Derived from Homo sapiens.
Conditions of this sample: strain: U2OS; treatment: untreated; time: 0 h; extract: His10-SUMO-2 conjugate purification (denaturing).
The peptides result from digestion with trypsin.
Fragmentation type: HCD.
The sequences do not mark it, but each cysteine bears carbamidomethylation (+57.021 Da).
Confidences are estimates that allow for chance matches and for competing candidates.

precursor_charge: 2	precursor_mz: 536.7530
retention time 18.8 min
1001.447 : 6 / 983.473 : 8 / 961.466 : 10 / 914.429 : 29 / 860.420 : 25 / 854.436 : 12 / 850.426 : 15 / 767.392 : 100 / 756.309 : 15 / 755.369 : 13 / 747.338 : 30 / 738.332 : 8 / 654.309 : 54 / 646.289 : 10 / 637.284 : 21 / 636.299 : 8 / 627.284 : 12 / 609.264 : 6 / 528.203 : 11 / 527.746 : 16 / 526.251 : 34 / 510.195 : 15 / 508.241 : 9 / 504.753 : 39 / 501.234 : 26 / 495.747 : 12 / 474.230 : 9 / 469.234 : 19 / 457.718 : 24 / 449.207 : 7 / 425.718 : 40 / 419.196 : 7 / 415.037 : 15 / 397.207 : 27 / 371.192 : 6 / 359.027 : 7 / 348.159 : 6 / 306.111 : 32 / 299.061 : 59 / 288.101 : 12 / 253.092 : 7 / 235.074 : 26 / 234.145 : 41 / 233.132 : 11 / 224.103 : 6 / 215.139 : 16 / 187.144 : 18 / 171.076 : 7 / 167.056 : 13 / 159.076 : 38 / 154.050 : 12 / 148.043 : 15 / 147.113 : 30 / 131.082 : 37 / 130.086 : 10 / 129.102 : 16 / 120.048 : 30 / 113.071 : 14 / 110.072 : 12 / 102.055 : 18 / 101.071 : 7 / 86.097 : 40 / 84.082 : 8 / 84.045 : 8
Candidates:
* ASM[Oxidation]LQEYSK: confident, 99%
Modified residues: oxidation on M3
Monoisotopic mass: 1071.4907 Da
Mass error: +0.7 ppm
Explained intensity: 65%
From protein: Zinc finger protein 281 (ZNF281, Q9Y2X9)
Protein's organism: Homo sapiens
Measured neutral mass: 1071.491 Da
Fragment assignments: {"y6": 767.392, "y5": 654.309, "y2": 234.145, "Imm-L/I": 86.097, "y7-CH4SO++": 425.718, "precursor-CH4SO++": 504.753, "b2": 159.076, "a2": 131.082, "y4": 526.251, "b3": 306.111, "y1": 147.113, "y7": 914.429, "y3": 397.207, "y8++": 501.234, "int SM[Oxidation]": 235.074, "y7++": 457.718, "y5-NH3": 637.284, "y8-CH4SO++": 469.234, "Imm-E": 102.055, "y1-H2O": 129.102, "precursor-H2O++": 527.746, "y7-CH4SO": 850.426, "b3-H2O": 288.101, "y1-NH3": 130.086, "y4-H2O": 508.241, "y5-H2O": 636.299, "Imm-E-H2O": 84.045, "Imm-K-NH3": 84.082, "b4": 419.196, "y7-NH3++": 449.207, "Imm-Q": 101.071, "int SM[Oxidation]L": 348.159, "int LQE": 371.192}
Probably co-isolated: HDSSTVEVQDDHIK (3+), giving b2 253.092, b5 528.203, y6 755.369, y7 854.436, y8 983.473